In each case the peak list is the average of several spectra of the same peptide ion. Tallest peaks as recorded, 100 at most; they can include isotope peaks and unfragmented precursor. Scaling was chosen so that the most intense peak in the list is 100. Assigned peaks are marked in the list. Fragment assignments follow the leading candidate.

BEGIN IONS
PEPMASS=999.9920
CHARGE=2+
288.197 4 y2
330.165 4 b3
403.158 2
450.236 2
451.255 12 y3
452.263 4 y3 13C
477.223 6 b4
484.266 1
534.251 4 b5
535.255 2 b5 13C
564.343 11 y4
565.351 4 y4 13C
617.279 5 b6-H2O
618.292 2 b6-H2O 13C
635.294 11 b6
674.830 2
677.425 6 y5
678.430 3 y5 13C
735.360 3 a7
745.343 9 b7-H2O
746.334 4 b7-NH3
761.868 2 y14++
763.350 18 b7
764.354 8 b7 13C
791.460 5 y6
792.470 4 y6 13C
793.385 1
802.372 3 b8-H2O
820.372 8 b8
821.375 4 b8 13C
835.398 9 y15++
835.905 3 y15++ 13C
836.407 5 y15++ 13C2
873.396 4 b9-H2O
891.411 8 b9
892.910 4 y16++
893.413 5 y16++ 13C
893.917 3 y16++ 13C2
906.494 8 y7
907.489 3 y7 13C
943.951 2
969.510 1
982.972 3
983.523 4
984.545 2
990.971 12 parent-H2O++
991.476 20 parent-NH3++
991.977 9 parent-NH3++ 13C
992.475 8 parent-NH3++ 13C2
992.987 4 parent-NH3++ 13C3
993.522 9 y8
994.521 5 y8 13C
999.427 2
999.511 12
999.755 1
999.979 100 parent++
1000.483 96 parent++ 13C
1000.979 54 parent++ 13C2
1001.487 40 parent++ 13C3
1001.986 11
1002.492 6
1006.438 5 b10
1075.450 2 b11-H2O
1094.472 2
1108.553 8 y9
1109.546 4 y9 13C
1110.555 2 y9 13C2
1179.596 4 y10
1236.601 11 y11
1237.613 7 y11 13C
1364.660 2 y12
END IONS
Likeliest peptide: LTDFGTQGADSN[Deamidated]NILYLR, high or LTDFGTQGADSNN[Deamidated]ILYLR, very low
Same sequence; the site is what is uncertain.
Mods: deamidation on N12
Theoretical neutral mass: 1997.9694 Da
Bonds covered: 15 of 17
Stretches of unproven order: L1-T2, L17-R18

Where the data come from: The sample was sourced from Zea mays. MS/MS fragmentation: CID.